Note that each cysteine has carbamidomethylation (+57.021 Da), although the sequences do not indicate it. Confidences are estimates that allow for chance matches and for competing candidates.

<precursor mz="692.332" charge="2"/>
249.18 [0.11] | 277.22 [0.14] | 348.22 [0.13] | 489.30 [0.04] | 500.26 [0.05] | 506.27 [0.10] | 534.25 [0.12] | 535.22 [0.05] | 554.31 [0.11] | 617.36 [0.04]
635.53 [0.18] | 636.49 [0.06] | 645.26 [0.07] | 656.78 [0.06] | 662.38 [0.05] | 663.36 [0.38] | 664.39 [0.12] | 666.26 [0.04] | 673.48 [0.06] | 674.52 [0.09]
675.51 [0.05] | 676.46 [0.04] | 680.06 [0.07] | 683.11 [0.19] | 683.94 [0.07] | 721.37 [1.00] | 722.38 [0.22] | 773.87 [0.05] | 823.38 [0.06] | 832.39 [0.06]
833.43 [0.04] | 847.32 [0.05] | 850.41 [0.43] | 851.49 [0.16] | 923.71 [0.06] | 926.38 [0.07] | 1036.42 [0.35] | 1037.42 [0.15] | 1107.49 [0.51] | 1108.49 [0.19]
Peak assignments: 721.37 -> y6+, 850.41 -> y7+ +E, 1036.42 -> y8+ +W, 1107.49 -> y9+ +A, 554.31 -> y9++, 277.22 -> b2+ +LY, 348.22 -> b3+ +A, 534.25 -> b4+ +W, 663.36 -> b5+ +E, 847.32 -> b7+ +PS, 832.39 -> y7-H2O+, 645.26 -> b5-H2O+, 249.18 -> a2+, 506.27 -> a4+, 683.11 -> precursor-H2O++, 535.22 -> b4+ M+1, 664.39 -> b5+ M+1, 722.38 -> y6+ M+1, 851.49 -> y7+ M+1, 1037.42 -> y8+ M+1, 1108.49 -> y9+ M+1
ID: LYAWEPSFQDK (prob. 99%)
Bond coverage: 5 of 10
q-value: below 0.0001
Precursor neutral mass: 1382.649 Da

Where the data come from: Sample source (organism): Magallana gigas. Recorded for this sample: material: gill mitochondria; extract: phosphoprotein-enriched mitochondrial proteins. The digestion used trypsin. Fragment tolerance: 0.5 m/z.